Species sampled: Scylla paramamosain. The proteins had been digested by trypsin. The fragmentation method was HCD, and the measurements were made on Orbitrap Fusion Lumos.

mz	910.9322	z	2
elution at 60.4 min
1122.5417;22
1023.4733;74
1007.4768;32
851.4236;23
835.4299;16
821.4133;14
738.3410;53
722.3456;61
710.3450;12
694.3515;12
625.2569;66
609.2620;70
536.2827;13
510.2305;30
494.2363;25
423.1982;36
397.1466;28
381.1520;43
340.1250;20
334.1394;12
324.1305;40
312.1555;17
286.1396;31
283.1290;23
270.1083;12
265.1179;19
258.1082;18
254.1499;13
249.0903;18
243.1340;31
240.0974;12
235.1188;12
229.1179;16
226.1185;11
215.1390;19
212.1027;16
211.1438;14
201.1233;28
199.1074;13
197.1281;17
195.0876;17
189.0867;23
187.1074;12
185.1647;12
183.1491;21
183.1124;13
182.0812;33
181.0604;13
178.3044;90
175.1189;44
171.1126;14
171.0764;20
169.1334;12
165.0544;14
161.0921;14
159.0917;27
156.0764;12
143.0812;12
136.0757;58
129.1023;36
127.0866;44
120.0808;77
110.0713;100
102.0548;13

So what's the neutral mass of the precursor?
A neutral mass of 1819.850 Da follows from (m/z − 1.00728) × 2.

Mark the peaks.
182.08 [y1 +Y], 283.13 [y2 +T], 340.13 [b3 +DSH], 397.15 [b4 +G], 510.23 [b5 +I], 625.26 [b6 +D], 738.34 [b7 +I], 851.42 [b8 +L], 1023.47 [b10 +GD], 1122.54 [b11 +V], 265.12 [y2-H2O], 710.35 [a7], 286.14 [int(GID)], 423.20 [int(HGID)], 102.05 [E immonium], 110.07 [H immonium], 136.08 [Y immonium]

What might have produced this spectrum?
DSHGIDILGDVIESSTY, 0.99

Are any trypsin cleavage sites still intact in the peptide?
No missed cleavages.

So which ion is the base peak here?
The peak at m/z 110.0713 is assigned to H immonium, which represents the immonium ion of histidine.

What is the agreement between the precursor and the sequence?
Against the calculated m/z of 910.9311, the error is +1.2 ppm.

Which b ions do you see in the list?
b3, b4, b5, b6, b7, b8, b10 and b11.